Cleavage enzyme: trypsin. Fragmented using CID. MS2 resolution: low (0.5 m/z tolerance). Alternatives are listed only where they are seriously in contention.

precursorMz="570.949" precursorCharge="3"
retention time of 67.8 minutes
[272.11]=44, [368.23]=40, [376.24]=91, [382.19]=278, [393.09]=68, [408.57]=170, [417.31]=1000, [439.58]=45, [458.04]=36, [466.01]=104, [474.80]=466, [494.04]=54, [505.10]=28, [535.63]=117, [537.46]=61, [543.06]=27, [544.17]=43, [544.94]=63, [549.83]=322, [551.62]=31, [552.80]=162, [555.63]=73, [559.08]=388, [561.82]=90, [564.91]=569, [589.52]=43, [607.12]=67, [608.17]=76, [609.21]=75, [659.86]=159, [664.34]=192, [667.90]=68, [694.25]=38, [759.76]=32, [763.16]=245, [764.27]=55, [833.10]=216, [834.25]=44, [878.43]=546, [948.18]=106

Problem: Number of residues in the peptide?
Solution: 13 residues long.

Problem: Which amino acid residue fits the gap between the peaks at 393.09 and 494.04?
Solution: The separation is 100.95, consistent with threonine (T) at residue mass 101.05.

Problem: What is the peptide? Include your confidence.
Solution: (+229.16)-TFEGVDPQNTSMR, probability 0.99

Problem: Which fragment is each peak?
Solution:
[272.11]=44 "?", [368.23]=40 "?", [376.24]=91 "?", [382.19]=278 "b5^2", [393.09]=68 "y3", [408.57]=170 "y7-NH3^2 or y7-H2O^2", [417.31]=1000 "y7^2", [439.58]=45 "b6^2", [458.04]=36 "?", [466.01]=104 "y8-NH3^2 or y8-H2O^2", [474.80]=466 "y8^2", [494.04]=54 "y4", [505.10]=28 "?", [535.63]=117 "?", [537.46]=61 "?", [543.06]=27 "?", [544.17]=43 "?", [544.94]=63 "?", [549.83]=322 "?", [551.62]=31 "?", [552.80]=162 "y10^2", [555.63]=73 "?", [559.08]=388 "?", [561.82]=90 "?", [564.91]=569 "parent-H2O^3", [589.52]=43 "?", [607.12]=67 "b3", [608.17]=76 "y5", [609.21]=75 "?", [659.86]=159 "b10^2", [664.34]=192 "b4", [667.90]=68 "?", [694.25]=38 "b11-H2O^2", [759.76]=32 "b12-H2O^2", [763.16]=245 "b5", [764.27]=55 "b5 M+1", [833.10]=216 "y7", [834.25]=44 "y7 M+1", [878.43]=546 "b6", [948.18]=106 "y8"

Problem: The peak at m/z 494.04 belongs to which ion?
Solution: That peak, m/z 494.04, is y4: the last 4 residues (TSMR), charge 1+.

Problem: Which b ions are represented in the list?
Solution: b3, b4, b5, b6 and b10.